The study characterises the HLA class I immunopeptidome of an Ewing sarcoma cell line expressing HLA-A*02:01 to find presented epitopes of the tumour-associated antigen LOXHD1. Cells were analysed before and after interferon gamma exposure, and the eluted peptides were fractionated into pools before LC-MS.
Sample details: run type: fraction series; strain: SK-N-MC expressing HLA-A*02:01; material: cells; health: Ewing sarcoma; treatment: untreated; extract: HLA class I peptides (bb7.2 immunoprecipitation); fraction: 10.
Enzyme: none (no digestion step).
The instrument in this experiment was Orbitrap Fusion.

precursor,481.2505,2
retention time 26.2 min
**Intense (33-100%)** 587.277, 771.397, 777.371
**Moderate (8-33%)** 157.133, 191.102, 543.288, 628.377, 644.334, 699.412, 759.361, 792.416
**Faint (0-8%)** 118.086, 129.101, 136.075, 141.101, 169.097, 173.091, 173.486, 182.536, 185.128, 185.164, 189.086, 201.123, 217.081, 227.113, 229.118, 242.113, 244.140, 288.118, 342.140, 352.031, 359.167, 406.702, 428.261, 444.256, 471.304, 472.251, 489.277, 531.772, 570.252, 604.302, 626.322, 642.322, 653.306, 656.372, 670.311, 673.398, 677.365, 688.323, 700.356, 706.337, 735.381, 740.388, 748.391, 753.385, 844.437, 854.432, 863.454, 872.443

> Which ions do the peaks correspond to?
y2+ +TA 191.102, y7+ 777.371, b2+ +AI 185.128, b4+ +SR 428.261, b5+ +D 543.288, b6+ +I 656.372, b7+ +D 771.397, b8+ +T 872.443, y2-H2O+ 173.091, y3-H2O+ 288.118, y7-H2O+ 759.361, b7-H2O+ 753.385, b8-H2O+ 854.432, a2+ 157.133, a6+ 628.377, int. DT-CO 189.086, int. IS 201.123, int. DT 217.081, int. DI 229.118, int. SR 244.140, int. SRD 359.167, int. ISRD 472.251

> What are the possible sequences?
{"AISRDIDTA": "99%"}

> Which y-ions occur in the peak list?
y2 and y7.

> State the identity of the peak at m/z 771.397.
At m/z 771.397: b7+, corresponding to the first 7 residues (AISRDID), charge 1+.

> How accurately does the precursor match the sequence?
The theoretical m/z is 481.2511, which gives an error of -1.2 ppm.

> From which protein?
ATP synthase F(0) complex subunit C2, mitochondrial (ATP5MC2, Q06055), residues 63 to 71; the same sequence is also encoded elsewhere (other genes: 1).